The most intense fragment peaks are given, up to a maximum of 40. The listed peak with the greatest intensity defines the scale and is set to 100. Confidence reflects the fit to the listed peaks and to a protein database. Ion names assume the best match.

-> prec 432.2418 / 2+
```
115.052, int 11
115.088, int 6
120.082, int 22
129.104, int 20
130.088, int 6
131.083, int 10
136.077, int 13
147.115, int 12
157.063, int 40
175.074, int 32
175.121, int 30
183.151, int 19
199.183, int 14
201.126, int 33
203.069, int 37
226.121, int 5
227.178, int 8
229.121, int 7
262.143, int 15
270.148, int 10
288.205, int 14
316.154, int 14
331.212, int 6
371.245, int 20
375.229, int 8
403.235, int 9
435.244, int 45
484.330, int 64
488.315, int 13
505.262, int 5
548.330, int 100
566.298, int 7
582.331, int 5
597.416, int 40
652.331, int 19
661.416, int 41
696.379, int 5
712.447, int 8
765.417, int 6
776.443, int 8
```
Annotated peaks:
175.074 → a2
175.121 → y1
199.183 → int. IL-CO
201.126 → int. DI-CO
203.069 → b2
227.178 → int. IL
229.121 → int. DI
288.205 → y2
316.154 → b3
331.212 → y5^2
371.245 → y3-CH4SO
435.244 → y3
484.330 → y4-CH4SO
548.330 → y4
597.416 → y5-CH4SO
661.416 → y5
712.447 → y6-CH4SO
776.443 → y6
Proposed peptide: SDILM(+15.99)LR (firm)
Elemental formula: C36H66N10O12S
Precursor mass error: +12.5 ppm
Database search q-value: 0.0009

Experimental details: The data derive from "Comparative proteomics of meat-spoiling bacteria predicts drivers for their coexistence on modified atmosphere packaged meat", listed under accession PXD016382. Experimental condition: material: bacterial cells; medium: meat simulation medium; time: exponential growth phase. The digestion used trypsin. Which instrument and fragmentation? Q Exactive HF-X and HCD.